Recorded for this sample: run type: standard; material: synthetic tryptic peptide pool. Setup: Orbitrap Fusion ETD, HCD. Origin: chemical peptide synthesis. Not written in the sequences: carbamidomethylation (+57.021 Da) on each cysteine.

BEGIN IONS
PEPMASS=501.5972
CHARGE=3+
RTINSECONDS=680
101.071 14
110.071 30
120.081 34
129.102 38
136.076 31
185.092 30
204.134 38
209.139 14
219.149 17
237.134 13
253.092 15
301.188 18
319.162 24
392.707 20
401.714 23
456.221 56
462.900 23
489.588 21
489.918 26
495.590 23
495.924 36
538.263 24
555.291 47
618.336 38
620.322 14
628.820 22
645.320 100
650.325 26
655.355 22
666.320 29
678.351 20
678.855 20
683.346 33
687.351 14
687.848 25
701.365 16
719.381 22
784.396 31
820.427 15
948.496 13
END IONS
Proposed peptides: {"FVRSQTTQVHDGK": 0.99}
Modified residues: none
Calculated mass: 1501.7637 Da
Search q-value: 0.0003
Specificity: one end was not made by the enzyme
Order taken from the database: R3-Q5, G12-K13
Matched peaks: imm(Q) at 101.071, imm(H) at 110.071, imm(F) at 120.081, y1-18 at 129.102, y2 at 204.134, internal VH-28 at 209.139, a2 at 219.149, internal VH at 237.134, internal HD at 253.092, y3 at 319.162, y7(2+) at 392.707, b7-18(2+) at 401.714, y4 at 456.221, parent-18(3+) at 495.590, parent-17(3+) at 495.924, y5-17 at 538.263, y5 at 555.291, b5 at 618.336, y11(2+) at 628.820, b11(2+) at 650.325, y6-17 at 666.320, y12(2+) at 678.351, y12(2+) M+1 at 678.855, y6 at 683.346, b6-18 at 701.365, b6 at 719.381, y7 at 784.396, b7 at 820.427, b8 at 948.496